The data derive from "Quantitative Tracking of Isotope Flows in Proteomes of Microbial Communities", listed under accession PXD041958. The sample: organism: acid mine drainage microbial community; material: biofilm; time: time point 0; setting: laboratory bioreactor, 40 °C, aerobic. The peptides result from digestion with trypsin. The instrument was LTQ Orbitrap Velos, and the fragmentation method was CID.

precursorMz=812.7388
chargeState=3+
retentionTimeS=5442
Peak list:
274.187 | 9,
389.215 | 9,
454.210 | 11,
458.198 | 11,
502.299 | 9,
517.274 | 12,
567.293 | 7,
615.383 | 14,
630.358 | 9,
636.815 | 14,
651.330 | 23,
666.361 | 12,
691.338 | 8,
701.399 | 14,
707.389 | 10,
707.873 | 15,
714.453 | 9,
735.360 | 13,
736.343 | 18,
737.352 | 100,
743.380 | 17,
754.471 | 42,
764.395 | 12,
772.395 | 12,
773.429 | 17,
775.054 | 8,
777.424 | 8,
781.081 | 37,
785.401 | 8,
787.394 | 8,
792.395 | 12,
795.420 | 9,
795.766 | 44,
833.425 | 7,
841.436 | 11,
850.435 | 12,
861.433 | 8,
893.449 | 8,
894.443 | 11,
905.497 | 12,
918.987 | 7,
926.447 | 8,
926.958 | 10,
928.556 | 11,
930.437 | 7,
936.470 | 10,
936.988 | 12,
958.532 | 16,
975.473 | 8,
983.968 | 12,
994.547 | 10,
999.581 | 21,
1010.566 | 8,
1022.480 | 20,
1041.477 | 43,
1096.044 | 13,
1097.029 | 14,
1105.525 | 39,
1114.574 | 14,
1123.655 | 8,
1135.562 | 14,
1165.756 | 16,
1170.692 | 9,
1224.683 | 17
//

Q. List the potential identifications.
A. LIKDDMFTSIHIEEFELEAR (99%)

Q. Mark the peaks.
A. y18^3 737.35, y17^2 1041.48, y18^2 1105.53, b11^2 651.33, y8 1022.48, b12^2 707.87, y10^2 636.82, y9 1135.56, b18^2 1096.04, b13^2 772.40, y6 764.40, y16^2 983.97, y13^2 787.39, y15^2 926.45